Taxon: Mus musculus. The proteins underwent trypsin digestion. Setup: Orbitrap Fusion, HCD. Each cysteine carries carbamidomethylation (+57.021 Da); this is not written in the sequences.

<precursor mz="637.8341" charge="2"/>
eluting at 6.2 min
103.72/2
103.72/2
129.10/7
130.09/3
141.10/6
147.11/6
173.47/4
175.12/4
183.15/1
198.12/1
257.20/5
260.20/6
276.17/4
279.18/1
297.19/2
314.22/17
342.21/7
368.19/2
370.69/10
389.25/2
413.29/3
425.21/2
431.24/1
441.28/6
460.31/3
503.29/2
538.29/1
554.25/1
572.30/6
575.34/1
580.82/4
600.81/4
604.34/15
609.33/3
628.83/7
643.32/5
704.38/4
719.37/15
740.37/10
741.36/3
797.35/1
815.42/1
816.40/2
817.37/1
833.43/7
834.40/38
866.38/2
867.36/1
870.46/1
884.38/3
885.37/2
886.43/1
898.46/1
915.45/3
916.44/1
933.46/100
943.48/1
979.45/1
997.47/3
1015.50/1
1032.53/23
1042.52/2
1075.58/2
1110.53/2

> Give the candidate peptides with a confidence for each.
K(+114.04)VVDDTNITR
Probability: 90%
Next best: none

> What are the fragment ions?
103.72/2 ?
103.72/2 ?
129.10/7 ?
130.09/3 ?
141.10/6 ?
147.11/6 ?
173.47/4 ?
175.12/4 y1
183.15/1 ?
198.12/1 ?
257.20/5 ?
260.20/6 ?
276.17/4 y2
279.18/1 ?
297.19/2 ?
314.22/17 a2
342.21/7 b2
368.19/2 ?
370.69/10 ?
389.25/2 y3
413.29/3 a3
425.21/2 ?
431.24/1 ?
441.28/6 b3
460.31/3 ?
503.29/2 y4
538.29/1 ?
554.25/1 ?
572.30/6 ?
575.34/1 ?
580.82/4 ?
600.81/4 ?
604.34/15 y5
609.33/3 ?
628.83/7 prec-H2O 2+
643.32/5 ?
704.38/4 ?
719.37/15 y6
740.37/10 ?
741.36/3 ?
797.35/1 ?
815.42/1 ?
816.40/2 ?
817.37/1 y7-NH3
833.43/7 ?
834.40/38 y7
866.38/2 ?
867.36/1 ?
870.46/1 ?
884.38/3 ?
885.37/2 ?
886.43/1 b7
898.46/1 ?
915.45/3 y8-H2O
916.44/1 y8-NH3
933.46/100 y8
943.48/1 ?
979.45/1 ?
997.47/3 ?
1015.50/1 y9-NH3
1032.53/23 y9
1042.52/2 ?
1075.58/2 ?
1110.53/2 ?